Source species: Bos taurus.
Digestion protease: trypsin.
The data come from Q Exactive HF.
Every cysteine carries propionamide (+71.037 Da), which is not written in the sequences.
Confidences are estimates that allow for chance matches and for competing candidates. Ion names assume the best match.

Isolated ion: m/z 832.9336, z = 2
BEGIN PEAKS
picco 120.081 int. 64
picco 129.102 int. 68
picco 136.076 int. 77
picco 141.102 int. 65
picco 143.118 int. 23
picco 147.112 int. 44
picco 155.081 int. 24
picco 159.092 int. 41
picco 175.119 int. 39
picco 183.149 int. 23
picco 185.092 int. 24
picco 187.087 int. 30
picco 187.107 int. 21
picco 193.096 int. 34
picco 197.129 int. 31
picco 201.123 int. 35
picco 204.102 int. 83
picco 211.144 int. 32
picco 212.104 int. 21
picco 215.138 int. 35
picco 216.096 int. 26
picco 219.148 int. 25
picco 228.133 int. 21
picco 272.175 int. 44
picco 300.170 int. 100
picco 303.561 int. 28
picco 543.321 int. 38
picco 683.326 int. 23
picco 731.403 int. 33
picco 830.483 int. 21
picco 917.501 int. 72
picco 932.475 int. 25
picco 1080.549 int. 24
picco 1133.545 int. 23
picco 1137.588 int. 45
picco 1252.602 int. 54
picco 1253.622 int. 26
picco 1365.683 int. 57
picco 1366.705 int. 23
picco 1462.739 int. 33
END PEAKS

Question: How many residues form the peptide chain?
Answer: Peptide length = 15 residues.

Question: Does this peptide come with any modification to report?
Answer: Negative.

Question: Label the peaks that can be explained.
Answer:
mz,ion
175.119,y1 +R
731.403,y7
917.501,y9 +SV
1137.588,y11 +GY
1252.602,y12 +D
1365.683,y13 +L
300.170,b2 +LW
272.175,a2
136.076,imm Y
159.092,imm W

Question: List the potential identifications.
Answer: LWLDGYSVSDAVALR
Confidence in the match: confident

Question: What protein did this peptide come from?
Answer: FGF1 intracellular binding protein (FIBP, F6RM59), residues 22 to 36.

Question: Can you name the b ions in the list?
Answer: b2.

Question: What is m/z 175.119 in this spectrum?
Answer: At m/z 175.119 the ion is y1, which denotes the last residue (R), charge 1+.

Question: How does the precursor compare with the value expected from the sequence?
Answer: The deviation from the calculated m/z of 832.9358 is -2.6 ppm.